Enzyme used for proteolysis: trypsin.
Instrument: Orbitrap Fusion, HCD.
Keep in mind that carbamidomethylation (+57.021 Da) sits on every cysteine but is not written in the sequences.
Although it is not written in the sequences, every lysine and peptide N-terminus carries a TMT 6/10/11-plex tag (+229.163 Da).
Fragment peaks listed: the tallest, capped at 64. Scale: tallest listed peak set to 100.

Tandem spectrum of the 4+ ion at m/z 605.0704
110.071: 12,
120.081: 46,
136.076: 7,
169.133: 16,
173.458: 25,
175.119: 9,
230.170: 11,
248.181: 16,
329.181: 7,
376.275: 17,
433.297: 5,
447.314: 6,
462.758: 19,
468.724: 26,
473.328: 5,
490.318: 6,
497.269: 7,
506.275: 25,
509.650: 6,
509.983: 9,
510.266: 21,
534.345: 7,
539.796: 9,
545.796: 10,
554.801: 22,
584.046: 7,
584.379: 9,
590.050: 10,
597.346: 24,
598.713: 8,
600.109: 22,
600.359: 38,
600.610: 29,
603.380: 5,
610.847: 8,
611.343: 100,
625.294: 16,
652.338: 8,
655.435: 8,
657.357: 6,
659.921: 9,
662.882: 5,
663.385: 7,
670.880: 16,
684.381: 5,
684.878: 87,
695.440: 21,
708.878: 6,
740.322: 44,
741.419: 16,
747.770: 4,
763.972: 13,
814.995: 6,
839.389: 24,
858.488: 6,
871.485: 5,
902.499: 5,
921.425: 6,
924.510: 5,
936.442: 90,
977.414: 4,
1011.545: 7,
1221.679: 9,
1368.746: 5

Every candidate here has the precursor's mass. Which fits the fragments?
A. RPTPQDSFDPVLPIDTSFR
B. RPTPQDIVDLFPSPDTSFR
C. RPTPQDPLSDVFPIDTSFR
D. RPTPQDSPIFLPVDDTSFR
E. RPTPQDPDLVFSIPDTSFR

Choose D, RPTPQDSPIFLPVDDTSFR. How many b and y ions does each candidate match? 8 for A, 6 for B, 8 for C, 17 for D and 6 for E.

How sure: very strong
Fragment assignments:
mz,ion
120.081,F immonium
175.119,y1+
230.170,intact tag
462.758,b6++
468.724,y8++
497.269,b7-H2O++
506.275,b7++
510.266,y4+
545.796,b8-H2O++
554.801,b8++
611.343,b9++
625.294,y5+
684.878,b10++
740.322,y6+
741.419,b11++
839.389,y7+
924.510,b6+
936.442,y8+
1011.545,b7+
1221.679,b9+
1368.746,b10+